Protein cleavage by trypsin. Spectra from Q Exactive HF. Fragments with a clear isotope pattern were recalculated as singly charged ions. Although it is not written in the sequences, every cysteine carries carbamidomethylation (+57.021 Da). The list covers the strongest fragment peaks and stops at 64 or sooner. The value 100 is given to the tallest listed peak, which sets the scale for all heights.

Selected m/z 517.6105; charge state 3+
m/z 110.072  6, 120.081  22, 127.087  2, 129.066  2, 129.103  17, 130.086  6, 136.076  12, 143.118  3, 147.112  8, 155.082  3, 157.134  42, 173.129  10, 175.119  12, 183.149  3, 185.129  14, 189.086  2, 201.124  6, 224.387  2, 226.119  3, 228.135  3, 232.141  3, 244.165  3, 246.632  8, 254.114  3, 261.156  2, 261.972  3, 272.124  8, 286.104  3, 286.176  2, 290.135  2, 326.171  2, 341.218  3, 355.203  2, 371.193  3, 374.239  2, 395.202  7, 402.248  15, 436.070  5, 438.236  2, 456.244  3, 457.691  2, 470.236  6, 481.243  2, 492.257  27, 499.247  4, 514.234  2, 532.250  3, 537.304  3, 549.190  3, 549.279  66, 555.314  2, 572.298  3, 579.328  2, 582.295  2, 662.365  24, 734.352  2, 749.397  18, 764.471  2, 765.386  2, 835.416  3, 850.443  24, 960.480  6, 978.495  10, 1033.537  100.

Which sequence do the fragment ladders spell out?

Precursor record: m/z 517.6105 | charge 3+ | neutral mass 1549.810 Da.

y series, read from the C-terminus, starting from water plus a proton (19.018):
y1 175.119: +156.101 = R
y2 232.141: +57.022 = G
y3 395.202: +163.061 = Y
y4 492.257: +97.055 = P
y5 549.279: +57.022 = G
y6 662.365: +113.086 = L/I
y7 749.397: +87.032 = S
y8 850.443: +101.046 = T
y9 978.495: +128.052 = Q
Subtracting the last y ion from MH+: 572.32 = a gap of unknown composition

We read the b series from the N-terminus, starting from a proton (1.007):
b2 185.129: +184.122 = a gap that fits A + L/I (order open)
b3 286.176: +101.047 = T

Given the precursor mass, the b ion at 286.176 and the y ion at 978.495 break bonds that are 287.15 apart: a gap that fits M + R (order open)

Reading, N- to C-terminus: <184.122>T<287.15>QTSLGPYGR (unresolved stretches are given as masses). Any L could be I.

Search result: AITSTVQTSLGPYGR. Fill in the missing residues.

184.122 Da is AI, whose residues add up to 184.121.
287.15 Da is STV, whose residues add up to 287.148.
Whole peptide: calculated 1549.810 Da, measured 1549.810.

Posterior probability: 0.99
Annotated peaks: 127.087 is internal GP-CO; 136.076 is imm. Y; 155.082 is internal GP; 157.134 is a2; 173.129 is internal TV-CO; 175.119 is y1; 185.129 is b2; 189.086 is internal TS; 201.124 is internal TV; 228.135 is internal VQ; 232.141 is y2; 246.632 is y4^2; 272.124 is internal TST-H2O; 286.176 is b3; 290.135 is internal TST; 355.203 is b4-H2O; 395.202 is y3; 456.244 is b5-H2O; 481.243 is y9-NH3^2; 492.257 is y4; 532.250 is y5-NH3; 549.279 is y5; 555.314 is b6-H2O; 662.365 is y6; 749.397 is y7; 850.443 is y8; 960.480 is y9-H2O; 978.495 is y9